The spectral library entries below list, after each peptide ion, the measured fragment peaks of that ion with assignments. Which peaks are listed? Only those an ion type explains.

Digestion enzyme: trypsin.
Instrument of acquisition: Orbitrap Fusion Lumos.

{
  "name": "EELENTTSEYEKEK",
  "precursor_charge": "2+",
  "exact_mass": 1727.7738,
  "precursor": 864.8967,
  "m_z": [147.11, 215.14, 231.10, 241.08, 243.13, 258.15, 259.09, 354.17, 404.25, 605.78, 696.36, 825.40, 912.43, 1013.48, 1114.52, 1211.54, 1228.58, 1357.61],
  "height": [135, 184, 301, 267, 209, 172, 999, 206, 248, 134, 291, 149, 382, 390, 337, 203, 374, 346],
  "assignment": ["y1", "internal EL-CO", "a2", "b2-H2O", "internal EL", "y2-H2O", "b2", "b3-H2O", "y3", "y10-H2O^2", "y5", "y6", "y7", "y8", "y9", "y10-NH3", "y10", "y11"]
}
Conf.: very high

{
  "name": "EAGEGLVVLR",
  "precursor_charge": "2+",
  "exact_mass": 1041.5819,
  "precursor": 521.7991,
  "m_z": [102.05, 173.09, 175.12, 183.08, 185.16, 187.07, 201.09, 213.16, 244.09, 288.20, 387.27, 426.16, 486.34, 599.42, 656.44, 785.48, 842.51, 913.55],
  "height": [173, 261, 292, 217, 69, 370, 90, 77, 308, 164, 383, 150, 620, 176, 999, 119, 652, 75],
  "assignment": ["a1", "a2", "y1", "b2-H2O", "internal LV-CO", "internal GE", "b2", "internal LV", "internal GEG", "y2", "y3", "b5-H2O", "y4", "y5", "y6", "y7", "y8", "y9"]
}
Conf.: very high

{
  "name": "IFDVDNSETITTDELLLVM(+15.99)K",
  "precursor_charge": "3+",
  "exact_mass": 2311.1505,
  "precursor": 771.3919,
  "m_z": [187.14, 215.14, 217.08, 227.17, 230.15, 233.16, 245.08, 261.16, 294.15, 376.19, 393.22, 442.30, 506.30, 555.39, 619.38, 732.47, 861.50, 912.54, 976.53, 1003.44, 1013.58, 1021.45, 1077.58, 1114.63, 1178.63],
  "height": [431, 445, 320, 214, 220, 999, 371, 529, 851, 489, 764, 308, 836, 289, 597, 262, 211, 279, 439, 457, 244, 300, 403, 376, 574],
  "assignment": ["internal TI-CO", "internal TI", "internal SE", "internal LL", "y2-CH4SO", "a2", "internal DE", "b2", "y2", "b3", "y3", "y4-CH4SO", "y4", "y5-CH4SO", "y5", "y6", "y7", "y8-CH4SO", "y8", "b9-H2O", "y9-CH4SO", "b9", "y9", "y10-CH4SO", "y10"]
}
Conf.: very high